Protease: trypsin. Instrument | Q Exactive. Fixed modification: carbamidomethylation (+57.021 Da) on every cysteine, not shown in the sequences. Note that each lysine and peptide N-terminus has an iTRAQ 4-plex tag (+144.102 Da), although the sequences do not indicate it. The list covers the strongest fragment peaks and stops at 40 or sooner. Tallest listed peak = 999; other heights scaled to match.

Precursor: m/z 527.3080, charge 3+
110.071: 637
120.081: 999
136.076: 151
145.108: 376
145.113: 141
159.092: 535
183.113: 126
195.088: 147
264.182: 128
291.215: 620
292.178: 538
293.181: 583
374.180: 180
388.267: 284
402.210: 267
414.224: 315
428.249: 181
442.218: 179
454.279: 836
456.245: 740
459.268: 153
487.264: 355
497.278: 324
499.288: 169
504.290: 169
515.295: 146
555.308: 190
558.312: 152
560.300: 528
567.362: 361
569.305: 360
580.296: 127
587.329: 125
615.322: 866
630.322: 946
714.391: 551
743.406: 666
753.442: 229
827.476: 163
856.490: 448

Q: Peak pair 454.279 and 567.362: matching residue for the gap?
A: It works out to 113.083, which fits leucine or isoleucine (L/I) (residue mass 113.084).

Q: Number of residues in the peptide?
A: Its length is 10 residues.

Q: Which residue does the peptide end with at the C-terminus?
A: The residue is lysine (K).

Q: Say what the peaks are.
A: 291.215 [y1], 454.279 [y2], 567.362 [y3], 753.442 [y4], 374.180 [b2], 487.264 [b3], 615.322 [b4], 714.391 [b5], 827.476 [b6], 459.268 [a3], 587.329 [a4], 136.076 [imm(Y)], 159.092 [imm(W)], 145.108 [tag ion]

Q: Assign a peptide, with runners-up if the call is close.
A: DNLQVLWLYK - 0.99

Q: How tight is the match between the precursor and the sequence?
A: theoretical_mz=527.3077; error=+0.5 ppm.